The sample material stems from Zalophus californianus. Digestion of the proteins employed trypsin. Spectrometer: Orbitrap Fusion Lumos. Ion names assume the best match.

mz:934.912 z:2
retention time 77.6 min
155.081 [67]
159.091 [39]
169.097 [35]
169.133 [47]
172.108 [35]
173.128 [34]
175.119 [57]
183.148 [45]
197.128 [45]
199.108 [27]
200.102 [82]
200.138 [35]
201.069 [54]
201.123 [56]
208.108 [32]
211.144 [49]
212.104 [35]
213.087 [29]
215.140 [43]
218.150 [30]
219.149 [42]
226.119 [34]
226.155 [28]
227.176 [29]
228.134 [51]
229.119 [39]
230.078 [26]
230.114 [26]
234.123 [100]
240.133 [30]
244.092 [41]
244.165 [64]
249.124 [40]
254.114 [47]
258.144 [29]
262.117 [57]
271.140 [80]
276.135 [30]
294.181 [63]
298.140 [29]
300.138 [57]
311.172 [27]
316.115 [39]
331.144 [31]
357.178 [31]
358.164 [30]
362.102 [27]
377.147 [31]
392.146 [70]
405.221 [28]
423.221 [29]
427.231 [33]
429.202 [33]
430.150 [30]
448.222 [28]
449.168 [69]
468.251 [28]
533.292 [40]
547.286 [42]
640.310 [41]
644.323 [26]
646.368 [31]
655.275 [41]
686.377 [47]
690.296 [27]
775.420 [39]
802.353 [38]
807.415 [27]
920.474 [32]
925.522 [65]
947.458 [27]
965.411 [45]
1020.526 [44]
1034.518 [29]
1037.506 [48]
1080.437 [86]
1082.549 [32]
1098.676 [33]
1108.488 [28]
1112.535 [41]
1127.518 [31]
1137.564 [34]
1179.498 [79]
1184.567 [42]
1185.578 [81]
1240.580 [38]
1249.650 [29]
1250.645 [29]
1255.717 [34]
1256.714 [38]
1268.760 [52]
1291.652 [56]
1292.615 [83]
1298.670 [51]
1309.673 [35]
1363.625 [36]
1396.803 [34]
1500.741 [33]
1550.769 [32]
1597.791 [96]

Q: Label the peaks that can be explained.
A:
234.12  a2
262.12  b2
294.18  y2
377.15  b3
405.22  y3-H2O
423.22  y3
655.28  y5
690.30  b6
802.35  y6
965.41  y7
1080.44  y8
1179.50  y9
1363.63  y11

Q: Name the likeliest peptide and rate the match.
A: NFDEALVDYFCEEFK
Match confidence: 99%

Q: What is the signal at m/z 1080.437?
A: The peak at m/z 1080.437 is y8: the last 8 residues (DYFCEEFK), charge 1+.

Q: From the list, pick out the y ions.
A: y2, y3, y5, y6, y7, y8, y9 and y11.